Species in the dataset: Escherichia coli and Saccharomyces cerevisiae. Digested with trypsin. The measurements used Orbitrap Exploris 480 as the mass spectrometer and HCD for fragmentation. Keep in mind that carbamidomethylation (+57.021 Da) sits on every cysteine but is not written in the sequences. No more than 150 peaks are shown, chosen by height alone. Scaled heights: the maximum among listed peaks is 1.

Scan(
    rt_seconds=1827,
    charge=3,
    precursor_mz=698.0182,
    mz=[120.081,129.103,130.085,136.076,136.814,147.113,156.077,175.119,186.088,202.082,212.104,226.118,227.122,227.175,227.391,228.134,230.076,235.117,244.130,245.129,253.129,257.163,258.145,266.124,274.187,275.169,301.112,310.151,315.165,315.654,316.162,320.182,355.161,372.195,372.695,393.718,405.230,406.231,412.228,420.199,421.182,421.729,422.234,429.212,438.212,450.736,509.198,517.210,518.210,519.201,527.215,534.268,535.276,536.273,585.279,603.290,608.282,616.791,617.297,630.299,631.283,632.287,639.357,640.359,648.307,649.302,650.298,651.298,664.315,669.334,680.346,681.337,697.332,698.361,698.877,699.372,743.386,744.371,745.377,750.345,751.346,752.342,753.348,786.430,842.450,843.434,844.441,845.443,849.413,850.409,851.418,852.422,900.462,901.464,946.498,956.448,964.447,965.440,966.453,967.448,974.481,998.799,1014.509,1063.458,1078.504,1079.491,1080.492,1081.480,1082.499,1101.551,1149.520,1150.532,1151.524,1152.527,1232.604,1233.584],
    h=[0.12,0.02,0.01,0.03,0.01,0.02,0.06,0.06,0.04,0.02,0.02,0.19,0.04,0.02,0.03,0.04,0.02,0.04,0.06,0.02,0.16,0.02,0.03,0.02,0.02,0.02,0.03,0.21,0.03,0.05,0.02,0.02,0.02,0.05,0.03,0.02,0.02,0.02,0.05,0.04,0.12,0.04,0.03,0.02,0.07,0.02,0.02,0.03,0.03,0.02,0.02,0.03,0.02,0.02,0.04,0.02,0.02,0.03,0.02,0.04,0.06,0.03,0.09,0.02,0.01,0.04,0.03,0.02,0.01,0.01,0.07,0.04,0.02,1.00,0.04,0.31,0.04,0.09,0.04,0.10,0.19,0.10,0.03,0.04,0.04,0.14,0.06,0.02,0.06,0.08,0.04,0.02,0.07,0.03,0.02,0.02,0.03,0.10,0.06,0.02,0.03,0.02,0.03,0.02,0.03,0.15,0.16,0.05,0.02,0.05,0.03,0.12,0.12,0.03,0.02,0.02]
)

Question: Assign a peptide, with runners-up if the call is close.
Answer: QPGDHILVMSNGGFGGIHQK - near certain

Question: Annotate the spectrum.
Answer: 226.118 b2; 843.434 y8; 120.081 Imm-F; 639.357 y6; 744.371 b7-NH3; 900.462 y9; 631.283 b6-NH3; 844.441 y8 isotope; 1101.551 y11; 372.195 b7-H2O²⁺; 412.228 y3; 315.654 b6-H2O²⁺; 421.729 b8-H2O²⁺; 786.430 y7; 227.122 b2 isotope; 842.450 b8-H2O; 743.386 b7-H2O; 228.134 internal GGI; 630.299 b6-H2O; 745.377 b7-NH3 isotope; 901.464 y9 isotope; 422.234 b8-H2O²⁺ isotope; 372.695 b7-H2O²⁺ isotope; 632.287 b6-NH3 isotope; 974.481 b9-NH3; 517.210 b5-H2O; 616.791 y12²⁺; 258.145 y2-NH3; 964.447 b19-H2O²⁺; 1014.509 y10; 147.113 y1; 450.736 y9²⁺; 608.282 y12-NH3²⁺; 1232.604 y12; 640.359 y6 isotope; 129.103 y1-H2O; 275.169 y2; 393.718 y7²⁺; 320.182 y6²⁺; 617.297 y12²⁺ isotope; 845.443 y8 2nd isotope; 648.307 b6; 130.085 y1-NH3

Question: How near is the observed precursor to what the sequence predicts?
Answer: Theory gives m/z 698.0179; the error is then +0.4 ppm.

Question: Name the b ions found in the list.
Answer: b2 and b6.

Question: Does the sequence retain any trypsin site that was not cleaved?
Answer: The peptide contains none.

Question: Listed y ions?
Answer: y1, y2, y3, y6, y7, y8, y9, y10, y11 and y12.